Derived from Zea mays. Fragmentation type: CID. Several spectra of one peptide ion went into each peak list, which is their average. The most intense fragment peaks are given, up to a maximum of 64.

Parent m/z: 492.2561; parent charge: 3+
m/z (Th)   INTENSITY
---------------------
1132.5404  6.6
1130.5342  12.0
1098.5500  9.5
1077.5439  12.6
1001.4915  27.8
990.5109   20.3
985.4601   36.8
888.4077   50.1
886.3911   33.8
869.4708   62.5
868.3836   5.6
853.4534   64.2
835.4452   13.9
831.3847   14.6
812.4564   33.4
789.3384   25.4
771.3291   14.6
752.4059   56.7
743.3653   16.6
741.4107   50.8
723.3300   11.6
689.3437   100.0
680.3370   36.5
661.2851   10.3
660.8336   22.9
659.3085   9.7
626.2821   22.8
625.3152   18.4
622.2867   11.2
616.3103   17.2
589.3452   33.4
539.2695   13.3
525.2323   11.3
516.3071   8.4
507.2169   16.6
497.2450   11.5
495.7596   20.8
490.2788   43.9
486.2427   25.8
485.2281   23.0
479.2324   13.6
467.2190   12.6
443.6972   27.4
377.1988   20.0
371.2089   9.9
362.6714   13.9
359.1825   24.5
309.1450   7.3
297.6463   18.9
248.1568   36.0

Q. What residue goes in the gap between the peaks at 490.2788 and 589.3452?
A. The gap amounts to 99.0664; the matching residue is valine (V) at residue mass 99.0684.

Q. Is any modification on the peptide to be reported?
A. No, none to report.

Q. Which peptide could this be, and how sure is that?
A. PGATASHTYVLETK
Match confidence: very high

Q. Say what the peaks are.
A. 248.1568: y2; 359.1825: y3-H2O; 377.1988: y3; 443.6972: b9++; 467.2190: b6-H2O; 485.2281: b6; 486.2427: prec-H2O+++; 490.2788: y4; 495.7596: y8++; 539.2695: y9++; 589.3452: y5; 616.3103: y11-H2O++; 622.2867: b7; 625.3152: y11++; 660.8336: y12++; 680.3370: y13-H2O++; 689.3437: y13++; 723.3300: b8; 752.4059: y6; 835.4452: y7-H2O; 853.4534: y7; 868.3836: b9-H2O; 886.3911: b9; 985.4601: b10; 990.5109: y8; 1077.5439: y9; 1098.5500: b11

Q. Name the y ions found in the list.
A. y2, y3, y4, y5, y6, y7, y8, y9, y11, y12 and y13.

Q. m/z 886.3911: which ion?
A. m/z 886.3911 = b9; the first 9 residues (PGATASHTY), charge 1+.

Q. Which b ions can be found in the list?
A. b6, b7, b8, b9, b10 and b11.